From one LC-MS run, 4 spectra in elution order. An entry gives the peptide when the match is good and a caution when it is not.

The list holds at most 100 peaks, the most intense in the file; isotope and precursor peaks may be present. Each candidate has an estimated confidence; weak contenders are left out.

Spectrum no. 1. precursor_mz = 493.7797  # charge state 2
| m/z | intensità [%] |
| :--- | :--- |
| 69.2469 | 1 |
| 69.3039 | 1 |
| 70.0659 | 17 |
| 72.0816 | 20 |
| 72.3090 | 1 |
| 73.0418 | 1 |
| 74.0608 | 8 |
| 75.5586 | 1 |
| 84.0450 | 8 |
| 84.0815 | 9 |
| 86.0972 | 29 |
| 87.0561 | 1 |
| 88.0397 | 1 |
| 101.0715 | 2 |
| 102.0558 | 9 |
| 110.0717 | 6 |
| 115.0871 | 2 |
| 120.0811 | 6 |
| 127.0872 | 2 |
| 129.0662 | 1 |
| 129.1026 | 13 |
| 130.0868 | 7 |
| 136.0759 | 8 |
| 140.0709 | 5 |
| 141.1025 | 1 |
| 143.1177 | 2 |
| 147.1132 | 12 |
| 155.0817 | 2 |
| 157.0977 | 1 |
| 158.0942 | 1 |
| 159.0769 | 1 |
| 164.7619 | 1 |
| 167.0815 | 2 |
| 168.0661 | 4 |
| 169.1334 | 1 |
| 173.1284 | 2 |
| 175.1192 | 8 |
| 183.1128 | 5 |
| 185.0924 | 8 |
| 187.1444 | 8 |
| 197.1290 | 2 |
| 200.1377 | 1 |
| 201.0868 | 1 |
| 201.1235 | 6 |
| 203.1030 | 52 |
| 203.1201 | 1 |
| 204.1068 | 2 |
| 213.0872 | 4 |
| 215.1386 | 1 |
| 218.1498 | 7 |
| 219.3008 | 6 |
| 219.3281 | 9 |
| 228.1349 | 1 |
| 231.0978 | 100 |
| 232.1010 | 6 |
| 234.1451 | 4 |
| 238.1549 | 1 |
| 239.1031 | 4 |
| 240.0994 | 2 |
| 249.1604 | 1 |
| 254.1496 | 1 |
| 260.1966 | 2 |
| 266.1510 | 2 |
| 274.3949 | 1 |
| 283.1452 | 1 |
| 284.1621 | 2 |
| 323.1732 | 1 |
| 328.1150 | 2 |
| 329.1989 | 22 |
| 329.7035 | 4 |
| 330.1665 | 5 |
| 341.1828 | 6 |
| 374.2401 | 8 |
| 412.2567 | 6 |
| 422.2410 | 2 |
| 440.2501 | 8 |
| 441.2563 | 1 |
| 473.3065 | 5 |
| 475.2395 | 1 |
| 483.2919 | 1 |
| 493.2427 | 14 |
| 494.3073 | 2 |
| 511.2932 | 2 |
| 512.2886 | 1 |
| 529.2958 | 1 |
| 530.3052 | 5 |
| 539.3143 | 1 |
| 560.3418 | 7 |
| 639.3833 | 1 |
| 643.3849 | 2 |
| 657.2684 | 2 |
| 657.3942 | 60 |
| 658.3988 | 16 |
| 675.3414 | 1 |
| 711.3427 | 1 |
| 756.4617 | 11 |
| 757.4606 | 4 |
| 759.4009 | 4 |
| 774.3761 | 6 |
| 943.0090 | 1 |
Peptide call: TEVPSVGVAK
Est. probability: 99%
Intensity explained: 70%; Source protein: LD12946p (MSBP, Q9VXM4); Stretches of unproven order: T1-E2, G7-V8
What each peak is:
70.0659,imm P
72.0816,imm V
74.0608,a1
84.0450,imm E-H2O
84.0815,imm K-NH3
102.0558,imm E
129.1026,y1-H2O
130.0868,y1-NH3
147.1132,y1
157.0977,int. VG
167.0815,int. PS-H2O
169.1334,int. VP-CO
185.0924,int. PS
197.1290,int. VP
200.1377,y2-H2O
201.1235,y2-NH3
203.1030,a2
204.1068,a2 M+1
213.0872,b2-H2O
218.1498,y2
228.1349,int. GVA
231.0978,b2
232.1010,b2 M+1
266.1510,int. VPS-H2O
284.1621,int. VPS
329.1989,y7++
329.7035,y7++ M+1
330.1665,b3
341.1828,int. PSVG
374.2401,y4
440.2501,int. PSVGV
441.2563,int. PSVGV M+1
473.3065,y5
560.3418,y6
639.3833,y7-H2O
657.3942,y7
658.3988,y7 M+1
756.4617,y8
757.4606,y8 M+1

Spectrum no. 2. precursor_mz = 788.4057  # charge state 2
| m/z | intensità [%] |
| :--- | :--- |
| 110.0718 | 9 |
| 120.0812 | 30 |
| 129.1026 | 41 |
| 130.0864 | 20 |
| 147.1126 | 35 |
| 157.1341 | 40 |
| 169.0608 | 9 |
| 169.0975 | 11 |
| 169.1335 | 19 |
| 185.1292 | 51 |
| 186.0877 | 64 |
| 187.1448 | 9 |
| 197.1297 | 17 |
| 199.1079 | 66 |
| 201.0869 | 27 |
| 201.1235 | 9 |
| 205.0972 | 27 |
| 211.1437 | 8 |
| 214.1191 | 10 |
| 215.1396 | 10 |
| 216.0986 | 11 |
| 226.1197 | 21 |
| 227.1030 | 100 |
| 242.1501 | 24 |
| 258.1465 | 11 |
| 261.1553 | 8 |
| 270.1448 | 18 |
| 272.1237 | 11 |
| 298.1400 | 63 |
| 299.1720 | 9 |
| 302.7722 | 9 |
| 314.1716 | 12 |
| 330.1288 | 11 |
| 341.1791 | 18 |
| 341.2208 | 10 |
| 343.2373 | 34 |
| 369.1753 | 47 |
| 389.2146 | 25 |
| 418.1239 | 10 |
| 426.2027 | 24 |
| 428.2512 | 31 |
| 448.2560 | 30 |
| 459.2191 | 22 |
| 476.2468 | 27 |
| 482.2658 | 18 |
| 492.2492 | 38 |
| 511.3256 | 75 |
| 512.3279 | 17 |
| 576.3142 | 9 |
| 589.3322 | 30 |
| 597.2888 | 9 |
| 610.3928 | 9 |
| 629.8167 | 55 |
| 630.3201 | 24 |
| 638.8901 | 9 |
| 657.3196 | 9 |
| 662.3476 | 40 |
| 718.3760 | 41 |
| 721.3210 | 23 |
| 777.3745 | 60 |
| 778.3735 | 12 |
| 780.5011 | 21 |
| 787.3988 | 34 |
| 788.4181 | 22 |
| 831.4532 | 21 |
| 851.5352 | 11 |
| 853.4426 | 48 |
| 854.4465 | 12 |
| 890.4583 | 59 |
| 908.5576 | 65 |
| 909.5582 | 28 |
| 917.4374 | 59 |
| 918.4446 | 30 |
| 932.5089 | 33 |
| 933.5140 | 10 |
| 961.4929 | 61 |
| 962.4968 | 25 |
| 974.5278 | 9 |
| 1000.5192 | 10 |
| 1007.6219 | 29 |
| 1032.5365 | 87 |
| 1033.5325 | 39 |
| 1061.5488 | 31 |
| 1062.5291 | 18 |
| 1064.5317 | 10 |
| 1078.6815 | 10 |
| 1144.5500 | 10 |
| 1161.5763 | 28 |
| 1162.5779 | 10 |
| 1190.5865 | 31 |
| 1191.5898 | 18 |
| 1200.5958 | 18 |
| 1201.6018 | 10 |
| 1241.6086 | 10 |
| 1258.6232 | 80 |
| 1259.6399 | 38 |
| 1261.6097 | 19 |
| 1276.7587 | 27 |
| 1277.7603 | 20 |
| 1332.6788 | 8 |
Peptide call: FGIPQ[Deamidated]AAIDSVNTNK
Est. probability: 99%
Intensity explained: 35%; Source protein: Probable isocitrate dehydrogenase [NAD] subunit alpha, mitochondrial (Idh3a, Q9VWH4); Stretches of unproven order: F1-G2, S10-V11, N12-T13
What each peak is:
120.0812,imm F
129.1026,y1-H2O
130.0864,y1-NH3
147.1126,y1
205.0972,b2
261.1553,y2
272.1237,int. Q[Deamidated]AA
298.1400,int. PQ[Deamidated]A
369.1753,int. PQ[Deamidated]AA
459.2191,y4-NH3
476.2468,y4
597.2888,int. PQ[Deamidated]AAID
629.8167,y12++
630.3201,y12++ M+1
662.3476,y6
777.3745,y7
778.3735,y7 M+1
890.4583,y8
961.4929,y9
962.4968,y9 M+1
1032.5365,y10
1033.5325,y10 M+1
1144.5500,y11-NH3
1161.5763,y11
1162.5779,y11 M+1
1241.6086,y12-NH3
1258.6232,y12

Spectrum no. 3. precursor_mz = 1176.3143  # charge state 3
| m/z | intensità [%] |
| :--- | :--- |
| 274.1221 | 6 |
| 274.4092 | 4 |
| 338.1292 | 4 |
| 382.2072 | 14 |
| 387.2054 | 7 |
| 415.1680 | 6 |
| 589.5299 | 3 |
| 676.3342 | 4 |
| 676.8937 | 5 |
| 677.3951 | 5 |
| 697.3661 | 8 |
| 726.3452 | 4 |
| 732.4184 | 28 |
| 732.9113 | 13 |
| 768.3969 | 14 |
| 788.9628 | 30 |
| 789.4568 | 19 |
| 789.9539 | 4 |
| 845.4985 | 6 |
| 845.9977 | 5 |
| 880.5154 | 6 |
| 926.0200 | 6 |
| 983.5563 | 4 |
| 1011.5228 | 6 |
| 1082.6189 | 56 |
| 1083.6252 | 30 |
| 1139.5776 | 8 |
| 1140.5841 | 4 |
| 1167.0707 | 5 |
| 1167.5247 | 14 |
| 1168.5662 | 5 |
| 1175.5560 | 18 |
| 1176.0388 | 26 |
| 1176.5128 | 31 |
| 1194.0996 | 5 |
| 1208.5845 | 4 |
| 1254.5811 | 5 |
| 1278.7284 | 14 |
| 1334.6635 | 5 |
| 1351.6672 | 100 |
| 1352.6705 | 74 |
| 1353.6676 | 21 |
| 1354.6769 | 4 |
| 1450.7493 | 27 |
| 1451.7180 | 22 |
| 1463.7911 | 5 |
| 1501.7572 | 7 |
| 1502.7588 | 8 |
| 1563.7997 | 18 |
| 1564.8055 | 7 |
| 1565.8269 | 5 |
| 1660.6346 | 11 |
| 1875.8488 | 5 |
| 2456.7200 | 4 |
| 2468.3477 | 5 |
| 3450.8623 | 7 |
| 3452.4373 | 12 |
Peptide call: ILIQGGTK[Carboxymethyl]DVPVGQLLC[Carbamidomethyl]IIVPDQGSVAAFANFK
Est. probability: 30%
What each peak is:
274.1221,int. LC[Carbamidomethyl]
382.2072,int. PVGQ
387.2054,int. LLC[Carbamidomethyl]
676.3342,y13++
697.3661,y6
732.9113,b14++
768.3969,y7
926.0200,b17++
1011.5228,y10
1139.5776,y11
1140.5841,y11 M+1
1334.6635,y13-NH3
1351.6672,y13
1352.6705,y13 M+1
1353.6676,y13 M+2
1354.6769,y13 M+3
1450.7493,y14
1501.7572,y28++
1563.7997,y15
1564.8055,y15 M+1

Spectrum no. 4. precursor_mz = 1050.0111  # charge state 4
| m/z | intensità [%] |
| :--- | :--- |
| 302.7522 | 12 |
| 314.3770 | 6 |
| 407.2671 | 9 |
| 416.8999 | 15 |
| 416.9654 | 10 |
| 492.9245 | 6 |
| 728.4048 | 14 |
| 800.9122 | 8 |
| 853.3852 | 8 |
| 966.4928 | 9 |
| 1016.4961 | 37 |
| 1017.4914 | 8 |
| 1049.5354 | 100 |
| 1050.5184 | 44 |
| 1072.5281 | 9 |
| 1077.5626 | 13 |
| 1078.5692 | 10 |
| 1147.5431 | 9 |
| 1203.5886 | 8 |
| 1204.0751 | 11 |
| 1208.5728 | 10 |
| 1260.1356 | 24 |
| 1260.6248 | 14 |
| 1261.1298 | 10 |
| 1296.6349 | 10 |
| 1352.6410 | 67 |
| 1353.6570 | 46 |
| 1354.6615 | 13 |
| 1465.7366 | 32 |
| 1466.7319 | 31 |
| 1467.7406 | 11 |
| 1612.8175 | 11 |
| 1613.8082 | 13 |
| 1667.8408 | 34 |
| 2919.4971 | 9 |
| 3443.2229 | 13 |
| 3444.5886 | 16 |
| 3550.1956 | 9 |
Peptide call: EPIIYDGDLMDEEGVLDFLTSLEAMDLPDRIEEVNAK picked at isotope +2
Est. probability: 60%
What each peak is:
800.9122,y14++
1016.4961,b9
1017.4914,b9 M+1
1072.5281,y19++
1147.5431,b10
1203.5886,y21++
1260.1356,y22++

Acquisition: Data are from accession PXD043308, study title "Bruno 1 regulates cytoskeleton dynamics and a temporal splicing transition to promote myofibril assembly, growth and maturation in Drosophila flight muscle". The sample is from Drosophila melanogaster. Sample conditions: material: flight muscle. Digestion was done with trypsin. Instrument: Q Exactive HF; fragmentation: HCD.